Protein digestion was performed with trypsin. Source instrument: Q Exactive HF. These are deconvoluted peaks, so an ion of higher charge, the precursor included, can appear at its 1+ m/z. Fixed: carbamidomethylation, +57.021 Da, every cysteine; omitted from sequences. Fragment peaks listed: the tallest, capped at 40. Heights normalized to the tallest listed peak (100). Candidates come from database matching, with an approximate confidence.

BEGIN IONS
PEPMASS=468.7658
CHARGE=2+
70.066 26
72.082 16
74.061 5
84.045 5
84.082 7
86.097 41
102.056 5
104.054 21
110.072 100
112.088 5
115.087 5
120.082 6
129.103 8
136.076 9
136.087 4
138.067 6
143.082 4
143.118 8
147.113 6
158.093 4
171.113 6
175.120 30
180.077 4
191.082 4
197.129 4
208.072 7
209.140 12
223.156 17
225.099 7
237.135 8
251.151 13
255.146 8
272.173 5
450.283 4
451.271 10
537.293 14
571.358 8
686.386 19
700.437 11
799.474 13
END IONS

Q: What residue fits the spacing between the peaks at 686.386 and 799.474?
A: For a gap of 113.088, the match is leucine or isoleucine (L/I), with residue mass 113.084.

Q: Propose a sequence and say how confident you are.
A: HLDVTVPR
Probability correct: 0.99
Alternatives: n/a

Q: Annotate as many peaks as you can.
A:
| m/z | ion |
|---|---|
| 70.066 | immonium P |
| 72.082 | immonium V |
| 74.061 | immonium T |
| 86.097 | immonium L/I |
| 110.072 | immonium H |
| 112.088 | immonium R-NH3 |
| 158.093 | y1-NH3 |
| 175.120 | y1 |
| 197.129 | int VP |
| 223.156 | a2 |
| 251.151 | b2 |
| 255.146 | y2-NH3 |
| 272.173 | y2 |
| 571.358 | y5 |
| 686.386 | y6 |
| 799.474 | y7 |

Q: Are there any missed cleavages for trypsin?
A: None present.

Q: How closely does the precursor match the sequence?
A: The deviation from the calculated m/z of 468.7667 is -1.9 ppm.